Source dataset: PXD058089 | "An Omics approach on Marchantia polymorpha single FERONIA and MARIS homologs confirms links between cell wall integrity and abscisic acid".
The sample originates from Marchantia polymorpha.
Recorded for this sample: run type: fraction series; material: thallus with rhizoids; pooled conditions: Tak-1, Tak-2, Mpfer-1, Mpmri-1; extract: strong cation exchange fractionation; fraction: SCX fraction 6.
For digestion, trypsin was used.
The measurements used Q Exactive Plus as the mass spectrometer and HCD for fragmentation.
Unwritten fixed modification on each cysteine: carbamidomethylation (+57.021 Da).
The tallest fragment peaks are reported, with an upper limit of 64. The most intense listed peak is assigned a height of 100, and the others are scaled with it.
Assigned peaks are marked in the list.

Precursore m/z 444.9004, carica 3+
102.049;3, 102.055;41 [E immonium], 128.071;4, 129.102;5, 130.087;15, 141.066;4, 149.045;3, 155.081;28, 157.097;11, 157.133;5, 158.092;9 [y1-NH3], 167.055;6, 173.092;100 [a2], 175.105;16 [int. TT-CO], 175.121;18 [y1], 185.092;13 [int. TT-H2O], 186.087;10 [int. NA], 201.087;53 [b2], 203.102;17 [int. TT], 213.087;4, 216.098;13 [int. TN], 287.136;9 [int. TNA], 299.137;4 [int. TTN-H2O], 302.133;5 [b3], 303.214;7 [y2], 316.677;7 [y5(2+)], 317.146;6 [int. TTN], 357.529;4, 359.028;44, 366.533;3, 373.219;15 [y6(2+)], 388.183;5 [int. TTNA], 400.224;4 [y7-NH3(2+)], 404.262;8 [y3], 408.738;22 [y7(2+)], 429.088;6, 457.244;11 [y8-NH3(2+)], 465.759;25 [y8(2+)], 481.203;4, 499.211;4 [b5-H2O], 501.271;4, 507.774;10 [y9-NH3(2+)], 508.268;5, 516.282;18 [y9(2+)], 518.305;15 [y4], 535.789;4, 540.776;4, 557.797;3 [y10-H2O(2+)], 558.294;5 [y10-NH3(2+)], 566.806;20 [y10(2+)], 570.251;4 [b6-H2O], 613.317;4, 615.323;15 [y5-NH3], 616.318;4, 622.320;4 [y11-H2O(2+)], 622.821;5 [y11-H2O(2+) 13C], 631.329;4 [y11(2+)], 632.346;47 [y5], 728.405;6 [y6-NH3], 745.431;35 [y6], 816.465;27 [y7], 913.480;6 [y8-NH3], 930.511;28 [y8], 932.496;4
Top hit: AETTNALNNTKR (near certain, 99%)
PTMs: none; Chemical formula: C53H93N19O21; Mass error: +0.0 ppm; Intensity explained: 79%; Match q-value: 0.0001